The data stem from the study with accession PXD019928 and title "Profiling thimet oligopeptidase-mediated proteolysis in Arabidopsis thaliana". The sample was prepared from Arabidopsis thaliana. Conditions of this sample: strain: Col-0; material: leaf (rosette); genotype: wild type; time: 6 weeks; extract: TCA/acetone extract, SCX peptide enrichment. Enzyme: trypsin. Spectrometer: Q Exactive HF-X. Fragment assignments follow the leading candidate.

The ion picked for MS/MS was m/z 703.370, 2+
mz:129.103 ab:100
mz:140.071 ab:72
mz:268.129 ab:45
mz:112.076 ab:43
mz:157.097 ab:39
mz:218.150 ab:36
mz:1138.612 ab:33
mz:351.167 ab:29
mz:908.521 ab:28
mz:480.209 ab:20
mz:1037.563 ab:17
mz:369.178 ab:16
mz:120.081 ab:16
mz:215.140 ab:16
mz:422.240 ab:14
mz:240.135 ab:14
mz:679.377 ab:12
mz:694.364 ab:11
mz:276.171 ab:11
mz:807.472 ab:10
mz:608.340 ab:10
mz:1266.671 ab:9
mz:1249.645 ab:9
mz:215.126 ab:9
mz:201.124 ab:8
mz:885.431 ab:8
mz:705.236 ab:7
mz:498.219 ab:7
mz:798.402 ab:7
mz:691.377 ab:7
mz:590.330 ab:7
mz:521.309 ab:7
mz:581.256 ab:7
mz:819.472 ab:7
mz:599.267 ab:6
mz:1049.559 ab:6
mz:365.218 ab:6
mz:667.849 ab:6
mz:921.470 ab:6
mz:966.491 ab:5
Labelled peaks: 218.150 -> y2+, 365.218 -> y3+, 422.240 -> y4+, 1249.645 -> y12+, 157.097 -> b2+, 201.124 -> y2-NH3+, 966.491 -> b10-H2O+, 129.103 -> a2+, 694.364 -> prec-H2O++, 120.081 -> F immonium
Proposed peptide: GVGVSNDEILGFAK
P(correct): 75%
Observed mass: 1404.725 Da